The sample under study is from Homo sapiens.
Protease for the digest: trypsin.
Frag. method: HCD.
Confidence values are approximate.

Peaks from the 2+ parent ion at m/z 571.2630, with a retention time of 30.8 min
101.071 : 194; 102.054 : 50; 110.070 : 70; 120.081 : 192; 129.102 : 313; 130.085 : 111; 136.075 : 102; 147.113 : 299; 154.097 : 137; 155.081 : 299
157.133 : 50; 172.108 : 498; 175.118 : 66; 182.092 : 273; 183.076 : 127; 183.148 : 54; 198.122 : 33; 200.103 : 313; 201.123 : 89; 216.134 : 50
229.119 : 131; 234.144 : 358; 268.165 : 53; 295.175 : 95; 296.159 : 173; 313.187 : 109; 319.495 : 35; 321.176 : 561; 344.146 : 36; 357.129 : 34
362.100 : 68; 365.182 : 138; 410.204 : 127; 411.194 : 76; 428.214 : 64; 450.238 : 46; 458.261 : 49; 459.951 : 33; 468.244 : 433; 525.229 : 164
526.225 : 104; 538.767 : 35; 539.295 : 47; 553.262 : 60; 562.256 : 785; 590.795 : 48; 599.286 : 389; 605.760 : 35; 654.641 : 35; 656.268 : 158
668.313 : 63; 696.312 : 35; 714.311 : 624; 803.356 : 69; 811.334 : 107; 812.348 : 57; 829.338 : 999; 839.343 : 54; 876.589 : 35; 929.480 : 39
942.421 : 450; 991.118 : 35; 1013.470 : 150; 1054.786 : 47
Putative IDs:
1. QALDN[Deamidated]MFSSK [near certain]
Formula: C48H76N12O18S
Calculated monoisotopic mass: 1140.5121 Da
Precursor mass error: -0.6 ppm
Explained intensity: 79%
Cleavages seen: 8 of 9
Protein's organism: Homo sapiens
Residues the ladder does not order: Q1-A2
Fragment annotation:
101.071 : 194 <a(1)>; 102.054 : 50 <unassigned>; 110.070 : 70 <unassigned>; 120.081 : 192 <imm F>; 129.102 : 313 <y(1)-H2O>; 130.085 : 111 <y(1)-NH3>; 136.075 : 102 <unassigned>; 147.113 : 299 <y(1)>; 154.097 : 137 <unassigned>; 155.081 : 299 <unassigned>
157.133 : 50 <unassigned>; 172.108 : 498 <a(2)>; 175.118 : 66 <unassigned>; 182.092 : 273 <b(2)-H2O>; 183.076 : 127 <b(2)-NH3>; 183.148 : 54 <unassigned>; 198.122 : 33 <unassigned>; 200.103 : 313 <b(2)>; 201.123 : 89 <internal LD-CO>; 216.134 : 50 <y(2)-H2O>
229.119 : 131 <internal LD>; 234.144 : 358 <y(2)>; 268.165 : 53 <unassigned>; 295.175 : 95 <b(3)-H2O>; 296.159 : 173 <b(3)-NH3>; 313.187 : 109 <b(3)>; 319.495 : 35 <unassigned>; 321.176 : 561 <y(3)>; 344.146 : 36 <internal LDN[Deamidated]>; 357.129 : 34 <unassigned>
362.100 : 68 <internal DN[Deamidated]M>; 365.182 : 138 <unassigned>; 410.204 : 127 <b(4)-H2O>; 411.194 : 76 <unassigned>; 428.214 : 64 <b(4)>; 450.238 : 46 <y(4)-H2O>; 458.261 : 49 <unassigned>; 459.951 : 33 <unassigned>; 468.244 : 433 <y(4)>; 525.229 : 164 <b(5)-H2O>
526.225 : 104 <unassigned>; 538.767 : 35 <unassigned>; 539.295 : 47 <unassigned>; 553.262 : 60 <unassigned>; 562.256 : 785 <prec-H2O^2>; 590.795 : 48 <unassigned>; 599.286 : 389 <y(5)>; 605.760 : 35 <unassigned>; 654.641 : 35 <unassigned>; 656.268 : 158 <b(6)-H2O>
668.313 : 63 <unassigned>; 696.312 : 35 <unassigned>; 714.311 : 624 <y(6)>; 803.356 : 69 <unassigned>; 811.334 : 107 <y(7)-H2O>; 812.348 : 57 <unassigned>; 829.338 : 999 <y(7)>; 839.343 : 54 <unassigned>; 876.589 : 35 <unassigned>; 929.480 : 39 <unassigned>
942.421 : 450 <y(8)>; 991.118 : 35 <unassigned>; 1013.470 : 150 <unassigned>; 1054.786 : 47 <unassigned>